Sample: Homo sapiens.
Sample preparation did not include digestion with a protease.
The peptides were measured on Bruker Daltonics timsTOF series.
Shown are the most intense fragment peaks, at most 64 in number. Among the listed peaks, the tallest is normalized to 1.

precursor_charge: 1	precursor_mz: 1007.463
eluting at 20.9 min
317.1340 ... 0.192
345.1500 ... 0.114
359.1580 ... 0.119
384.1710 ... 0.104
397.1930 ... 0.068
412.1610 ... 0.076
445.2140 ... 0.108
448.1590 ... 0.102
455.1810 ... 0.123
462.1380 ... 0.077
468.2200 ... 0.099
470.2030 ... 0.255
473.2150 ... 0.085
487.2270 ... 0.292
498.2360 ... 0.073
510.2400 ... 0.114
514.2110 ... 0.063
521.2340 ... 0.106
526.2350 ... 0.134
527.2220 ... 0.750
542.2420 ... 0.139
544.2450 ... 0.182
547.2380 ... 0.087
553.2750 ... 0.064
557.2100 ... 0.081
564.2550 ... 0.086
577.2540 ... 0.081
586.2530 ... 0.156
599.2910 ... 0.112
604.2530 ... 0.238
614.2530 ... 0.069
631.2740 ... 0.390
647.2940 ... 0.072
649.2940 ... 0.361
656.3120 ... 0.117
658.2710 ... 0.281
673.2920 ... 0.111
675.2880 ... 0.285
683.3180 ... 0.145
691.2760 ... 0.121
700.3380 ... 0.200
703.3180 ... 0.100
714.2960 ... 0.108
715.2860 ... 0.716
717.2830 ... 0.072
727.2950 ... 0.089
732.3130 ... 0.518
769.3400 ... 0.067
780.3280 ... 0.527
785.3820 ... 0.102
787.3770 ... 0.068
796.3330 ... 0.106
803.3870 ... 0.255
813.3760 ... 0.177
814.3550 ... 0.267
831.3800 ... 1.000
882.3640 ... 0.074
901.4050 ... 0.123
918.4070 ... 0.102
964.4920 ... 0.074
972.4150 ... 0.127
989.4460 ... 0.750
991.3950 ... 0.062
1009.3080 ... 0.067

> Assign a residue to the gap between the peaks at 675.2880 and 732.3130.
The match is glycine (G): gap 57.0250, residue mass 57.0215.

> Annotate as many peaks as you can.
b(8) = 831.38; b(5)-NH3 = 527.22; parent-H2O = 989.45; b(7)-NH3 = 715.29; y(8) = 780.33; b(7) = 732.31; y(7)-H2O = 631.27; y(7) = 649.29; b(4) = 487.23; b(6) = 675.29; b(6)-NH3 = 658.27; b(8)-NH3 = 814.36; a(8) = 803.39; b(5) = 544.25; b(8)-H2O = 813.38; b(5)-H2O = 526.24; internal GMGV = 345.15; b(7)-H2O = 714.30; y(6) = 521.23; internal MQGM = 448.16; b(9) = 918.41; a(6) = 647.29

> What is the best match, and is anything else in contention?
QVMQGMGVSA
Posterior probability: 99%
Alternative assignments: none

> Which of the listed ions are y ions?
y6, y7 and y8.

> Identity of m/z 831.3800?
It is b(8) at m/z 831.3800: the first 8 residues (QVMQGMGV), charge 1+.

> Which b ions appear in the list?
b4, b5, b6, b7, b8 and b9.

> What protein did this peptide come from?
Heterogeneous nuclear ribonucleoprotein F (HNRNPF, P52597), residues 375 to 384.